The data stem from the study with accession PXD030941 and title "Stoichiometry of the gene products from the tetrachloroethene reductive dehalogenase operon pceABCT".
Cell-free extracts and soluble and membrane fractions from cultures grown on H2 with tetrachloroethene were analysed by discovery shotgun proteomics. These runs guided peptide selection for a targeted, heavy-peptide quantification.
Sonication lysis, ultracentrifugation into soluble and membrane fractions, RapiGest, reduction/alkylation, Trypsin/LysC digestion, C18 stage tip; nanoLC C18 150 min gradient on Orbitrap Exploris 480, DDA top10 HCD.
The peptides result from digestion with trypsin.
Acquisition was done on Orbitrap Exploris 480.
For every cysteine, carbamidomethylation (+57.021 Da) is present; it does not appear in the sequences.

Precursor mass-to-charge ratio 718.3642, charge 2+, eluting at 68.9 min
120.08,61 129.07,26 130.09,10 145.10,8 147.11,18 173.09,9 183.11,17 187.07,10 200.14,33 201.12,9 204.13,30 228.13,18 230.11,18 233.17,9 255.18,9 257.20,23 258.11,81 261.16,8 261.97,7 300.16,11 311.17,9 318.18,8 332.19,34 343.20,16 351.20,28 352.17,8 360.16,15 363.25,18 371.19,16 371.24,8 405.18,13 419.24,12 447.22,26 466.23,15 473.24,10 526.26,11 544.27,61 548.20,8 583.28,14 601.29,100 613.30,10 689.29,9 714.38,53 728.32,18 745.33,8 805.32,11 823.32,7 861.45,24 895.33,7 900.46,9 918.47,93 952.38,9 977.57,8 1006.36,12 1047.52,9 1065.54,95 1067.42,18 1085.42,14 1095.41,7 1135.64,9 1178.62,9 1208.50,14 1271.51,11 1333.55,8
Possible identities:
1. AGEIFGFLGPN(deam)GAGK - 0.99
Monoisotopic mass: 1434.7143 Da | Error: -0.3 ppm | Explained intensity: 63% | Bond coverage: 12 of 14 | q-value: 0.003 | Neutral mass: 1434.714 Da | Order not shown by the fragments: A1-G2, G12-A13
Interpreted peaks:
y7: 601.29
y11: 1065.54
y10: 918.47
b3: 258.11
Imm-F: 120.08
y6: 544.27
y8: 714.38
y4: 332.19
y2: 204.13
b2: 129.07
y5: 447.22
y9: 861.45
y1: 147.11
a3: 230.11
b4: 371.19
a4: 343.20
int. GEI: 300.16
int. GE: 187.07
y1-NH3: 130.09
int. IF-CO: 233.17
y12: 1178.62
int. IFG: 318.18
int. FGF: 352.17
int. IF: 261.16